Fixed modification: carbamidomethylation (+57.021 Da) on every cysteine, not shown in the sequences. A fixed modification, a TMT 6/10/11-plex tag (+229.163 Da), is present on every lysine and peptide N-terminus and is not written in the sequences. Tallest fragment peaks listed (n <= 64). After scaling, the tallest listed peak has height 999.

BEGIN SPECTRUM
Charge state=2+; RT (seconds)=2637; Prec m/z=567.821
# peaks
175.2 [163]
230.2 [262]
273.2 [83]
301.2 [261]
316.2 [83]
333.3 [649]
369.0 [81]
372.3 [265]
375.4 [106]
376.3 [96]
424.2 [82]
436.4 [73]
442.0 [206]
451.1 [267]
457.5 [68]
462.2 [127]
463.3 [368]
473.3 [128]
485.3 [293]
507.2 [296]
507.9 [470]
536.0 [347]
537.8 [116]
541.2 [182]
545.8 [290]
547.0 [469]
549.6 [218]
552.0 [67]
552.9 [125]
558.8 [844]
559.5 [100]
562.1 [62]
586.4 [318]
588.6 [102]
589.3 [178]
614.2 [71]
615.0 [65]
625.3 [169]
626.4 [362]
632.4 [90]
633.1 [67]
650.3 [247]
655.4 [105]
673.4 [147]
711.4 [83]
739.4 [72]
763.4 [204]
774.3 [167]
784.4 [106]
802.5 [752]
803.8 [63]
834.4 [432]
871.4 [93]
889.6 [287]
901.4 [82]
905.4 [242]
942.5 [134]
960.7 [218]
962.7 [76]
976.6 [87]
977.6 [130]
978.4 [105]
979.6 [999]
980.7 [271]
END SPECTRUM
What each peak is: y1 175.2; y3 333.3; y4 462.2; y6 650.3; y7 763.4; y8 834.4; b1 301.2; b2 372.3; b3 485.3; b4 586.4; b5 673.4; b6 802.5; b7 889.6; b8 960.7; y3-NH3 316.2; b5-H2O 655.4; b6-H2O 784.4; b7-H2O 871.4; b8-H2O 942.5; a1 273.2; a3 457.5; prec-H2O²⁺ 558.8
Candidate peptides:
1. AALTSESAR, 99%
Molecular formula: C44[13C]4H84N13[15N]O17
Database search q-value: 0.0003
Protein match: Uncharacterized protein (PAPYR_3244, A0ABQ8UN42)
Neutral mass: 1133.627 Da
Residues the ladder does not order: none

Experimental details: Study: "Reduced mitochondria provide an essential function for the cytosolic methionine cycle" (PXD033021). Material from Paratrimastix pyriformis was analysed. The sample: material: cells; tmt channels: differential centrifugation subcellular fractions (LOPIT). Protein digestion was performed with trypsin. How were the spectra acquired? On Orbitrap Fusion, using CID. Fragment tolerance: 0.5 m/z.